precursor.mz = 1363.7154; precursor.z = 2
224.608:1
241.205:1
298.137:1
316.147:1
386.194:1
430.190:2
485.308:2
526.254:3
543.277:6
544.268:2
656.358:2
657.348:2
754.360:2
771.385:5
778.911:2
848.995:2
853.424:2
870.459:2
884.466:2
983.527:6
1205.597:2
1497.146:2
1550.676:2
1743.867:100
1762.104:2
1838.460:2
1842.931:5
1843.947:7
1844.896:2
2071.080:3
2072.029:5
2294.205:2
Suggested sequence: NLSDLIDLVPSLCEDLLSSVDQPLK
How sure: 90%
Modified residues: none; Chemical formula: C119H200N28O42S; Calculated monoisotopic mass: 2725.4096 Da; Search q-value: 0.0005; Source protein: F-actin-capping protein subunit beta (CAPZB, P47756); Position in protein: 24-48; Taxon: Homo sapiens; Stretches of unproven order: N1-D4, P10-D21, Q22-K25
Annotated peaks: b3-NH3 = 298.137, internal LSD = 316.147, b4 = 430.190, y4 = 485.308, b5-NH3 = 526.254, b5 = 543.277, b6 = 656.358, b7-NH3 = 754.360, b7 = 771.385, b8 = 884.466, b9 = 983.527, y16 = 1743.867, y17 = 1842.931, y17 13C = 1843.947, y19 = 2071.080

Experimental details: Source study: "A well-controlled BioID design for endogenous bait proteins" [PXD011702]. The biological source of the sample is Homo sapiens. Sample conditions: strain: HCT116; material: cells; treatment: doxorubicin and biotin; dose: doxorubicin 1 µM; biotin 50 µM; time: 24 h; medium: McCoy's 5A with dialyzed FBS; extract: streptavidin enrichment of biotinylated proteins. The digesting enzyme was trypsin. MS/MS acquired on Q Exactive. Fragments with a clear isotope pattern were recalculated as singly charged ions.